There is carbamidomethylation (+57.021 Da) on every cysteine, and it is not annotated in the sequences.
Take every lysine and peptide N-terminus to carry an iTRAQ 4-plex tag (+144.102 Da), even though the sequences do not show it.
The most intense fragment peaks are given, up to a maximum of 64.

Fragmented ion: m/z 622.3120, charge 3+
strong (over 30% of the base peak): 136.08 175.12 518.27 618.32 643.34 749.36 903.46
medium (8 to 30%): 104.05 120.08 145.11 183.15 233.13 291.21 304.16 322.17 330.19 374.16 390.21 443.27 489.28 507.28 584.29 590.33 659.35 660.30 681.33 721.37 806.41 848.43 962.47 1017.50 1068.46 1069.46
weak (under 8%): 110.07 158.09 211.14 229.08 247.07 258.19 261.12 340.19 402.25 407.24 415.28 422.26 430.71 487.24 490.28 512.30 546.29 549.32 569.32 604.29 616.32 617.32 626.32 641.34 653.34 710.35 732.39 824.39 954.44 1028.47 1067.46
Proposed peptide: LSSGEMVNPYPIEER
Confidence in the match: 0.99
Error: -0.9 ppm
Bonds covered: 11 of 14
Protein match: long-chain-fatty-acid--CoA ligase (Acsbg3, Q08EE8)
Measured neutral mass: 1863.914 Da
Stretches of unproven order: S2-G4, I12-E13
Peak assignments: 104.05 is M immonium; 136.08 is Y immonium; 145.11 is cleaved tag; 158.09 is y1-NH3; 175.12 is y1; 183.15 is int. PI-CO; 211.14 is int. PI; 233.13 is int. PY-CO; 258.19 is b1; 261.12 is int. PY; 304.16 is y2; 322.17 is y5 2+; 340.19 is int. PIE; 489.28 is b4; 546.29 is y4; 590.33 is a5; 618.32 is b5; 626.32 is y5-NH3; 643.34 is y5; 721.37 is a6; 749.36 is b6; 806.41 is y6; 848.43 is b7; 903.46 is y7; 962.47 is b8; 1017.50 is y8

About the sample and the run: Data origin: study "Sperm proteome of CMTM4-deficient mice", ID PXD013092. This one is from Mus musculus. The digest was prepared with trypsin. These spectra were measured on Q Exactive.